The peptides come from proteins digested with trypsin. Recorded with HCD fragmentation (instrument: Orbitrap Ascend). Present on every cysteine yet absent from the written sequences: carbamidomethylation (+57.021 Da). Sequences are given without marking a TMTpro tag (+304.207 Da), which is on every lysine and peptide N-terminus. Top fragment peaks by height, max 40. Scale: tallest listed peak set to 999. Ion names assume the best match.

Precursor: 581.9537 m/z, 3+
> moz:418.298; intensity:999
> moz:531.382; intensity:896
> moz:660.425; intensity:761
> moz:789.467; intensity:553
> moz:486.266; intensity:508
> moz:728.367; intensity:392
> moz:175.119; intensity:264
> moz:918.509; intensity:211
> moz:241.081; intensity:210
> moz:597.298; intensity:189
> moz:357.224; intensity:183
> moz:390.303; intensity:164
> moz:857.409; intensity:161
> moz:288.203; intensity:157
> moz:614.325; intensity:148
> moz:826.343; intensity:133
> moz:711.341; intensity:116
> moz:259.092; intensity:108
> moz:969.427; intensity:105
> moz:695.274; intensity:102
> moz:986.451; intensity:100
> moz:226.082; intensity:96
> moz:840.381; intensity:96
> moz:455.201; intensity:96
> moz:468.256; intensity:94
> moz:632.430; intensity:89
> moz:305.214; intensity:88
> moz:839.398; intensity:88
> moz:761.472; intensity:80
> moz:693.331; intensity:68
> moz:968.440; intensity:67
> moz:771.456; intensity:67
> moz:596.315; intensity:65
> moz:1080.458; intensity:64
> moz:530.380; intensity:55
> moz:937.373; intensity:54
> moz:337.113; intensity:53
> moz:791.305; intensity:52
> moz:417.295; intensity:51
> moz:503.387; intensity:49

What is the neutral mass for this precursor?
Mass (neutral) 1742.839 Da, computed as (m/z − 1.00728) × 3.

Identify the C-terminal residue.
Arginine [R].

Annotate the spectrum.
418.298 b1, 531.382 b2, 660.425 b3, 789.467 b4, 486.266 y4-H3PO4, 728.367 y6-H3PO4, 175.119 y1, 918.509 b5, 241.081 int EE-H2O, 357.224 y3-H3PO4, 390.303 a1, 857.409 y7-H3PO4, 288.203 y2, 614.325 y5-H3PO4, 826.343 y6, 259.092 int EE, 695.274 y5-NH3, 986.451 y8-H3PO4, 455.201 y3, 632.430 a3, 305.214 tag ion, 761.472 a4, 771.456 b4-H2O, 937.373 y7-H2O, 503.387 a2

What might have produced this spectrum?
LLEEENQES[Phospho]LR
Posterior probability: 99%